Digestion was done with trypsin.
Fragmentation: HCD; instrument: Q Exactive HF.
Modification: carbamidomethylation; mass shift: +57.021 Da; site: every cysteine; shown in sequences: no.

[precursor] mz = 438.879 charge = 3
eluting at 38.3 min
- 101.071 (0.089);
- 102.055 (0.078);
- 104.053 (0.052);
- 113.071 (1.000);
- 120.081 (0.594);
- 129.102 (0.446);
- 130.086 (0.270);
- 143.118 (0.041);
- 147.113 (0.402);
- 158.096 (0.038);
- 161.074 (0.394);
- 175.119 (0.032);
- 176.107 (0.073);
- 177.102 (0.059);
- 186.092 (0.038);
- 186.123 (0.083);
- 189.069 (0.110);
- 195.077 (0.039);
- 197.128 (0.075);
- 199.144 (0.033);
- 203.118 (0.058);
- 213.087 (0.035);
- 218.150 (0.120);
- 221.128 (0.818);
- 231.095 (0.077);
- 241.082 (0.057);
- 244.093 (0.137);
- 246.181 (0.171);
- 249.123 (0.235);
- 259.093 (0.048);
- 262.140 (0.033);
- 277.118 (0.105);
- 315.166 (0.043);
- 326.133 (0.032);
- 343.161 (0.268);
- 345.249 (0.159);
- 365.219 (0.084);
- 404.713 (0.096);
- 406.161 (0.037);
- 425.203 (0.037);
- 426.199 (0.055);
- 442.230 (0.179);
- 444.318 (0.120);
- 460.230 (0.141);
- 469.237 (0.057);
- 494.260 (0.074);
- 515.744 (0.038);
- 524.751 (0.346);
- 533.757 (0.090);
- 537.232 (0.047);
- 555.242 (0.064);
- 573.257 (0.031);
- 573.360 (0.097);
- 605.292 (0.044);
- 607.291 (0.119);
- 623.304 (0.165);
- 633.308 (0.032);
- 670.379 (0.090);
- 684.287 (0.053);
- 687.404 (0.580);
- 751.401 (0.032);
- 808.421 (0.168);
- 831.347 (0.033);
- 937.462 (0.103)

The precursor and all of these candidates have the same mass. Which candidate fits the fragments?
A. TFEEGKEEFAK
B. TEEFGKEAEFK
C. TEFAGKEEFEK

A, i.e. TFEEGKEEFAK.

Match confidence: near certain
Peak identities:
102.06 immonium E
120.08 immonium F
129.10 y1-H2O
130.09 y1-NH3
147.11 y1
186.12 internal GK
218.15 y2
221.13 a2
241.08 internal EE-H2O
249.12 b2
259.09 internal EE
277.12 internal FE
315.17 internal EGK
365.22 y3
404.71 y7^2
406.16 internal FEE
460.23 y8-H2O^2
469.24 y8^2
494.26 y4
524.75 y9-H2O^2
533.76 y9^2
605.29 y5-H2O
607.29 y10^2
623.30 y5
751.40 y6
808.42 y7
937.46 y8